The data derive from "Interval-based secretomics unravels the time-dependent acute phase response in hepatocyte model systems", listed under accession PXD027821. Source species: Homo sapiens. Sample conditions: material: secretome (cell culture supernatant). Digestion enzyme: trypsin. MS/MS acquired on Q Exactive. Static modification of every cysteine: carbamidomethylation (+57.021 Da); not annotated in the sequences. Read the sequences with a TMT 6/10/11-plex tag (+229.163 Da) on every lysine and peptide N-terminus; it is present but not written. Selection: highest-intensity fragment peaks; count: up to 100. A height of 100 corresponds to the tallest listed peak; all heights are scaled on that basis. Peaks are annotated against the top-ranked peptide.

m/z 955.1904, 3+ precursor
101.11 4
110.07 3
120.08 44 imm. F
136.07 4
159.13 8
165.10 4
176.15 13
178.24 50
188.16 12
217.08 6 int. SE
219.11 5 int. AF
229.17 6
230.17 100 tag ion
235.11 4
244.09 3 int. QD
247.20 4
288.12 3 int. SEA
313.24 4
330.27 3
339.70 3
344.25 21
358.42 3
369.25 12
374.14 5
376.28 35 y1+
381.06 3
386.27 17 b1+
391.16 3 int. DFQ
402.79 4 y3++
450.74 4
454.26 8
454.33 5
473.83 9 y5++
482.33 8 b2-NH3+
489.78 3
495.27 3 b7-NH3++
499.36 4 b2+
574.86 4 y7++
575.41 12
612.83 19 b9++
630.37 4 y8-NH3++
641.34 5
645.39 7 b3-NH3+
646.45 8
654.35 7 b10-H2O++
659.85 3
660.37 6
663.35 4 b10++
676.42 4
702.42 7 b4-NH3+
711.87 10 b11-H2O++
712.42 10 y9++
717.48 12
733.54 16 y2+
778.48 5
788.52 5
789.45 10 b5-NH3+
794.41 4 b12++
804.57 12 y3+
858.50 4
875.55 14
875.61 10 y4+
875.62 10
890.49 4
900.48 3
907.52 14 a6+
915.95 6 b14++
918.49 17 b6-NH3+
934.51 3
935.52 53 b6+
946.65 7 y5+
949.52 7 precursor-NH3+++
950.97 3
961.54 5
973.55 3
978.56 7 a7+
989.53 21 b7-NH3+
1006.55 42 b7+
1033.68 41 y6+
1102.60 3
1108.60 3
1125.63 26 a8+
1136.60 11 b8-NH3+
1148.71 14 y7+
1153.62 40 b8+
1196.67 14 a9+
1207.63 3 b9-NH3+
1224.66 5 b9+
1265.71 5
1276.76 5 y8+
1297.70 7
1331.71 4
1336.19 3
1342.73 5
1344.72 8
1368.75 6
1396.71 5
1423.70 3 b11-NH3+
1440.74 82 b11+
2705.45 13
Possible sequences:
1) RLYGSEAFATDFQDSAAAKK, probability 0.99
PTMs: only the fixed ones | Monoisotopic mass: 2862.5484 Da | Cleavages seen: 16 of 19 | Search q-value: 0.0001 | From protein: Alpha-1-antichymotrypsin (SERPINA3, P01011) | Protein positions: 159-178